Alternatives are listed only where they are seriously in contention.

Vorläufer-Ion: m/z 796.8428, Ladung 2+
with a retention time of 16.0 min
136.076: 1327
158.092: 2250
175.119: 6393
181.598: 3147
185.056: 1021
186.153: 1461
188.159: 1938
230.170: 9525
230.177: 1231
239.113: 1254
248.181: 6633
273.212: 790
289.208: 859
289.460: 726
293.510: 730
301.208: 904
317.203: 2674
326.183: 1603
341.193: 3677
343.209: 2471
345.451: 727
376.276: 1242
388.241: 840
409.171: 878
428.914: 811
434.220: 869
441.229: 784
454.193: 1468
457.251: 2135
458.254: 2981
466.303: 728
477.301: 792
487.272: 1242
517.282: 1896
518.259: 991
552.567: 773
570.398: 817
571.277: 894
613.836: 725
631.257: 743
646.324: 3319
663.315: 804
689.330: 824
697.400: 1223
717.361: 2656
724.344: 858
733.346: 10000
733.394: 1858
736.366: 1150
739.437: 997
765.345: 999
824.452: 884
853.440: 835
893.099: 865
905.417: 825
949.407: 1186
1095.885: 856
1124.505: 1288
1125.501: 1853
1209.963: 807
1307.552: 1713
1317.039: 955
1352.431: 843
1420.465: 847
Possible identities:
* (+229.16)-SAEEAYEDM(+15.99)M(+15.99)R - very high, 99%
Modifications: a TMT 6/10/11-plex tag on the N-terminus, oxidation on M9 and oxidation on M10; Precursor mass error: +0.8 ppm; Backbone bonds with an ion: 7 of 10; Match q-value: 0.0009; Protein match: Protein bassoon (Bsn, O88778); Neutral mass: 1591.671 Da; Residues the ladder does not order: Y6-D8
Labelled peaks: y1 175.119, b1 317.203, b2 388.241, b3 517.282, b4 646.324, b5 717.361, b8 1124.505, y1-NH3 158.092, a1 289.208, immonium Y 136.076, whole tag 230.170

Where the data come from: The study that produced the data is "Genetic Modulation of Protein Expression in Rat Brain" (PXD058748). Species sampled: Rattus norvegicus. Recorded for this sample: material: whole brain. The digestion used trypsin. Setup: Orbitrap Fusion, HCD.